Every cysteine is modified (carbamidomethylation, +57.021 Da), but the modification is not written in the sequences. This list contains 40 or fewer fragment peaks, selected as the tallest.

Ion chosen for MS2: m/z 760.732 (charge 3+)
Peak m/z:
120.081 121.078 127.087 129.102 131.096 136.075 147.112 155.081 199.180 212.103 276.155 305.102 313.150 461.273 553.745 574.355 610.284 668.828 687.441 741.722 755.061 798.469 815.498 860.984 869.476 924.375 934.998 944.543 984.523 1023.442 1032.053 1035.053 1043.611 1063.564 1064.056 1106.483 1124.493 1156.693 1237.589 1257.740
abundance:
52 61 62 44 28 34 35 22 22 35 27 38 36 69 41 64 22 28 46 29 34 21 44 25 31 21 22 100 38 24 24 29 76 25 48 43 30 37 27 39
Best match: GPGTTM[Oxidation]EFSVTLVEQLLGKEK
Estimated confidence: secure, 98%
Competing matches: none found
Mods: oxidation on M6
Chemical formula: C100H166N24O34S
Calculated mass: 2279.1719 Da
Explained intensity: 75%
Source protein: Protein DJ-1 homolog B (DJ1B, Q9MAH3)
Position in protein: 204-224
Organism: Arabidopsis thaliana
Precursor neutral mass: 2279.174 Da
Residues the ladder does not order: T5-S9, G18-K19
Peak identities:
y1 147.112
y2 276.155
y4 461.273
y5 574.355
y6 687.441
y7 815.498
y8 944.543
y9 1043.611
y10 1156.693
y11 1257.740
y17^2+ 984.523
y18^2+ 1035.053
y19^2+ 1063.564
y20^3+ 741.722
b2 155.081
b3 212.103
b4 313.150
b9 924.375
b10 1023.442
b11 1124.493
b12 1237.589
y1-H2O 129.102
y7-NH3 798.469
b11-H2O 1106.483
a2 127.087
precursor-NH3^3+ 755.061
imm(F) 120.081
y19^2+ iso1 1064.056

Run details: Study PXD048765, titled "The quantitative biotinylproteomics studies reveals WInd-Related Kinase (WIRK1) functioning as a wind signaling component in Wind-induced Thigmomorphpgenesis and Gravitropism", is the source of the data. The sample was taken from Arabidopsis thaliana. Recorded for this sample: material: aerial parts; treatment: wind 4 m/s for 5 min; genotype: MKK1-TurboID transgenic. The data come from Orbitrap Fusion Lumos.